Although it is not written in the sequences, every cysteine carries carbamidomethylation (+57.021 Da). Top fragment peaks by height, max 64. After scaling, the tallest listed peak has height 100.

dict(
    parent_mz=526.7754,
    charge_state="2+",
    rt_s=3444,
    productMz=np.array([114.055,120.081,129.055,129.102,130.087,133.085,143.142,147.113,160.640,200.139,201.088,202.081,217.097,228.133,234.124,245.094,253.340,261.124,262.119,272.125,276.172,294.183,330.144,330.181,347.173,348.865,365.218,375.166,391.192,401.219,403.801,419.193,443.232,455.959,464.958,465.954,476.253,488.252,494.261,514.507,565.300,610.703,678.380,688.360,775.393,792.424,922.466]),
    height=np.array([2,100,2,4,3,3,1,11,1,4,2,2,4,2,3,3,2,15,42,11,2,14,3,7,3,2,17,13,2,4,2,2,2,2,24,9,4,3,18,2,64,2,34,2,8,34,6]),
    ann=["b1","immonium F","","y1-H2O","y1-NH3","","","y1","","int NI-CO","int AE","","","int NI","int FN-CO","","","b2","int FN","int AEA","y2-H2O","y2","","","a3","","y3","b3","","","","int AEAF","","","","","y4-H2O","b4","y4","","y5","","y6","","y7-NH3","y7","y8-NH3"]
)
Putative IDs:
#1 (ac)-AFNIAEAFK (near certain, 99%)
Modifications: acetylation on the N-terminus
Chemical formula: C50H73N11O14
Calculated monoisotopic mass: 1051.5338 Da
Error: +2.3 ppm
Cleavages seen: 8 of 8
Organism: Homo sapiens
Observed mass: 1051.536 Da

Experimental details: The specimen is from Homo sapiens. Fragmentation used: HCD.